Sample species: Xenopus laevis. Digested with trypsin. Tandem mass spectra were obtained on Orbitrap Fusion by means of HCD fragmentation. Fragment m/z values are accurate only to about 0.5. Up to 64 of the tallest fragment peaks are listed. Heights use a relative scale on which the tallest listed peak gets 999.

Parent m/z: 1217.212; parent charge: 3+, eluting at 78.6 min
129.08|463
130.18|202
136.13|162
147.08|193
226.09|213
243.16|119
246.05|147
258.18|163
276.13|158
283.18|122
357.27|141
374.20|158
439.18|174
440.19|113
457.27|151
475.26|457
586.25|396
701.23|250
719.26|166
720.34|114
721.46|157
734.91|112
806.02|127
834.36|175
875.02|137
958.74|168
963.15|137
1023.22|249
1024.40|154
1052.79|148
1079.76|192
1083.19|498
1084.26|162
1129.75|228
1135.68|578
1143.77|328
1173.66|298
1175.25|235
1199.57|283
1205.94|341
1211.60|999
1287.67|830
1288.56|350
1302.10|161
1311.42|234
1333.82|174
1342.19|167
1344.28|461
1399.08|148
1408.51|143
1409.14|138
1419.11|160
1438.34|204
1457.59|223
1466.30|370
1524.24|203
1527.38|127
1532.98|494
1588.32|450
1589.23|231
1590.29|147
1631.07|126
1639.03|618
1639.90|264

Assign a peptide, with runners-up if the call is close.
MNKTEDDELGTEELSEEELRQITEEDFYEK
Assignment confidence: 99%

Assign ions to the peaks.
147.08 (y1) | 276.13 (y2) | 439.18 (y3) | 586.25 (y4) | 701.23 (y5) | 1457.59 (y11) | 1023.22 (y16 2+) | 1079.76 (y17 2+) | 1143.77 (y18 2+) | 1287.67 (y21 2+) | 1344.28 (y22 2+) | 1408.51 (y23 2+) | 1466.30 (y24 2+) | 1588.32 (y26 2+) | 1639.03 (y27 2+) | 1135.68 (y28 3+) | 246.05 (b2) | 374.20 (b3) | 475.26 (b4) | 719.26 (b6) | 834.36 (b7) | 963.15 (b8) | 1175.25 (b20 2+) | 1532.98 (b26 2+) | 129.08 (y1-H2O) | 258.18 (y2-H2O) | 1199.57 (y19-H2O 2+) | 357.27 (b3-NH3) | 457.27 (b4-H2O) | 1173.66 (y9 or y29 3+) | 1211.60 (p-H2O 3+) | 136.13 (Y immonium)

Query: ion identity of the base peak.
The peak at m/z 1211.60 is the ion p-H2O 3+, which here means the whole peptide after loss of water.

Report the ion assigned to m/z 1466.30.
The signal at m/z 1466.30 corresponds to y24 2+, namely the last 24 residues (DELGTEELSEEELRQITEEDFYEK), charge 2+.